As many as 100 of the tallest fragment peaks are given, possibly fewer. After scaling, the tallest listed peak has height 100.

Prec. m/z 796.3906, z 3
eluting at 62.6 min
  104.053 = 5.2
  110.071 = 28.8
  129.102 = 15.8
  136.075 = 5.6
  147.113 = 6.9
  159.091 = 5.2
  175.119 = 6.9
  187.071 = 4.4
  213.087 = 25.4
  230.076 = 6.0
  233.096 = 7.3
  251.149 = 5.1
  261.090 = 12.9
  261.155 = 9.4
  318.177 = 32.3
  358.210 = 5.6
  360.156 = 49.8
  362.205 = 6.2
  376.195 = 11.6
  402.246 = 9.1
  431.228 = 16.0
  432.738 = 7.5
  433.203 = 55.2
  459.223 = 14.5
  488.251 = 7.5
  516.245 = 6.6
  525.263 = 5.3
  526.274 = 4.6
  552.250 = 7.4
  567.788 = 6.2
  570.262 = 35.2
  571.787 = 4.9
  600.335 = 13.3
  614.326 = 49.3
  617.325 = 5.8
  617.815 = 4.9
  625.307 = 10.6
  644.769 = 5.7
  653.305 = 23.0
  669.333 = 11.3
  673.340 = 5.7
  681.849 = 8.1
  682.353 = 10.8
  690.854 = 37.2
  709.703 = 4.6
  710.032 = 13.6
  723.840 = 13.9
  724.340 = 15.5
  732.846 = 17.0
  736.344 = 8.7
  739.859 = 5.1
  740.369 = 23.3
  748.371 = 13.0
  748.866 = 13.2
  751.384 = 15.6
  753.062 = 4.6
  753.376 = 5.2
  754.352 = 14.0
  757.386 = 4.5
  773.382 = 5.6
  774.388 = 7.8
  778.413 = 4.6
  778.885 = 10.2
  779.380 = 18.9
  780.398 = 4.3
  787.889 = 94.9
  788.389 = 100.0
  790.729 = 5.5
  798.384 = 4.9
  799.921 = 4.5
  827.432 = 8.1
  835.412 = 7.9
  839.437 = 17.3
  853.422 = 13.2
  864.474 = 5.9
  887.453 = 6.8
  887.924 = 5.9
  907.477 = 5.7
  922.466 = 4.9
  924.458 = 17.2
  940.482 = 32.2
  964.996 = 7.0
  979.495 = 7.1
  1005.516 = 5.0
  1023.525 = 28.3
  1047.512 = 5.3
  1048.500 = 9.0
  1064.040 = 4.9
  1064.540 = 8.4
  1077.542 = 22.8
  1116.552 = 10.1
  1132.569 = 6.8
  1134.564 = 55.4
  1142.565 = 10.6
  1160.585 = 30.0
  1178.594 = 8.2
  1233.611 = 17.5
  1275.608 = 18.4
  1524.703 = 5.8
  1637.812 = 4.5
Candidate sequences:
1. MEAQDSKLQTIYDIHPDGAVR [90%]
Error: -3.7 ppm
Matched intensity: 15%
Backbone bonds with an ion: 9 of 20
Observed mass: 2386.150 Da
Stretches of unproven order: M1-E2, A3-Q9, T10-I11, P16-D17, G18-V20
Marked peaks:
ion	m/z
y6	614.326
imm(H)	110.071
y7	751.384
b2	261.090
y7 2+	376.195
y10	1142.565
y4	402.246
b19-H2O 2+	1048.500
y19 2+ M+1	1064.540
y8 2+	432.738
a2	233.096
y9	979.495
y1	175.119
b9 2+	516.245
y8	864.474
imm(Y)	136.075
imm(M)	104.053
y10 2+	571.787
y19 2+	1064.040
y19 3+	709.703
Probably co-isolated: DGGEGQC[Carbamidomethyl]LTFYTNK, 2+, precursor 795.35. Ions: y1 147.113, b3 230.076, y2 261.155, y3 362.205, y4 525.263, y6 773.382

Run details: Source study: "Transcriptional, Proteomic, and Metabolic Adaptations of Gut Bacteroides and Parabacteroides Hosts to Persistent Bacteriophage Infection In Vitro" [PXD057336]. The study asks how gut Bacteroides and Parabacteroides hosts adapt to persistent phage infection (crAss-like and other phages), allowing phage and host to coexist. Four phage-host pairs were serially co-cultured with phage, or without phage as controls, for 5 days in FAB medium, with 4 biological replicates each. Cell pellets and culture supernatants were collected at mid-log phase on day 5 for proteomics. Protease for the digest: trypsin. Precursors were fragmented using HCD; instrument: Orbitrap Exploris 480.